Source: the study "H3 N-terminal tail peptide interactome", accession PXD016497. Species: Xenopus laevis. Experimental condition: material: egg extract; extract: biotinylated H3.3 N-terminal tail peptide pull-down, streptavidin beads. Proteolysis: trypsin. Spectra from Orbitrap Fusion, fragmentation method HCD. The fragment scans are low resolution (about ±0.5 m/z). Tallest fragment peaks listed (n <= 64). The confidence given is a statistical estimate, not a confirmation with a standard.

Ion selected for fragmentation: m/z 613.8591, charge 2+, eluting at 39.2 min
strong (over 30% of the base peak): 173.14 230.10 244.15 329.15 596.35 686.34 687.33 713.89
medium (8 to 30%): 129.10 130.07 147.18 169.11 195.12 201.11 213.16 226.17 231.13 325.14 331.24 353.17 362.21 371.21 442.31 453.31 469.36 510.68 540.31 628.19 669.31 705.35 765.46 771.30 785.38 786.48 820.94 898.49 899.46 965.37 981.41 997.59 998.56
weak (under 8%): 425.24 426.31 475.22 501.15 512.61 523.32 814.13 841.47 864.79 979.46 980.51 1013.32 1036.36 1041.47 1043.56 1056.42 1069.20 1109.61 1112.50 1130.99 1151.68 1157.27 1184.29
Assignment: TQVLVPNIQSK
Match confidence: 0.99
Also possible: n/a
Calculated mass: 1225.7030 Da
Precursor mass error: +0.5 ppm
Share of listed intensity explained: 44%
Backbone bonds with an ion: 7 of 10
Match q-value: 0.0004
Ions assigned:
147.18	y1
362.21	y3
475.22	y4
686.34	y6
785.38	y7
898.49	y8
997.59	y9
230.10	b2
329.15	b3
442.31	b4
129.10	y1-H2O
669.31	y6-NH3
979.46	y9-H2O
425.24	b4-NH3
523.32	b5-H2O
687.33	y6 M+1
786.48	y7 M+1
899.46	y8 M+1